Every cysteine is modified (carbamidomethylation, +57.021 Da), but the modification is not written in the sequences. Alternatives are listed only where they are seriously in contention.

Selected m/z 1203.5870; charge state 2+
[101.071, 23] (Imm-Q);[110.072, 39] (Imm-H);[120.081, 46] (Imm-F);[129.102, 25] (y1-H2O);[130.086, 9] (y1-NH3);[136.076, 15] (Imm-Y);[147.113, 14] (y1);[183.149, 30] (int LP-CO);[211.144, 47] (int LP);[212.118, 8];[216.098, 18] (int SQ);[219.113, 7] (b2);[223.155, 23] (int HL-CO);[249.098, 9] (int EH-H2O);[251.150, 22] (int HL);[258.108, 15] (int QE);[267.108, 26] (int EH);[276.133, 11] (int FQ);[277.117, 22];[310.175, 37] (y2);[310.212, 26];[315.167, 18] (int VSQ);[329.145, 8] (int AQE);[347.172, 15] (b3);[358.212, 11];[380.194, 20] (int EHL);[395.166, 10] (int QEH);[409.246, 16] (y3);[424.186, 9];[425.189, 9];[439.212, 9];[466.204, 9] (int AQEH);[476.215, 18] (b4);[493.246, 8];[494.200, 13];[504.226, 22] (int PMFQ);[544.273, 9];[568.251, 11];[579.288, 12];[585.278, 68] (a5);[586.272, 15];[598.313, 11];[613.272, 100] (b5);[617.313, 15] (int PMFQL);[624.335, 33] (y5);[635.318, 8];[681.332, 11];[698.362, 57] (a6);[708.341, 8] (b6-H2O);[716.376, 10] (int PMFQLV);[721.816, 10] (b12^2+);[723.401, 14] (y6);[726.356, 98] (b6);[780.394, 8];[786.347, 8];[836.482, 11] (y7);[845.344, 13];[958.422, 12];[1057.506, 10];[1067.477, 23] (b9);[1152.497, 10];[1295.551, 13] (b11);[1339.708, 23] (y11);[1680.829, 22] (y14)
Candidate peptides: {"FAQEHLPEDPMFQLVSQVYK": "99%"}
Calculated mass: 2405.1726 Da
Backbone bonds with an ion: 14 of 19
Protein match: Citrate synthase, mitochondrial (cit-1, P34085)
Order taken from the database: F1-A2, P7-D9, P10-M11, S16-Q17

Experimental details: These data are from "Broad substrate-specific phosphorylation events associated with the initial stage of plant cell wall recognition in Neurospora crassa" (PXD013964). Sample: Neurospora crassa. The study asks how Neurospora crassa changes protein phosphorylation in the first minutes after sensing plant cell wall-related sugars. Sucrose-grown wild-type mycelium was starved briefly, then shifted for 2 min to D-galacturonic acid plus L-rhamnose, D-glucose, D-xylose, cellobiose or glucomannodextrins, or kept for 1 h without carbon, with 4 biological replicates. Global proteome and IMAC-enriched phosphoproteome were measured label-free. The sample: strain: FGSC 2489; genotype: wild type; medium: Vogel's salts, pre-grown on 2% sucrose; treatment: glucomannodextrins; dose: 2 mM; time: 2 minute. Digestion of the proteins employed trypsin. Acquisition instrument: Q Exactive.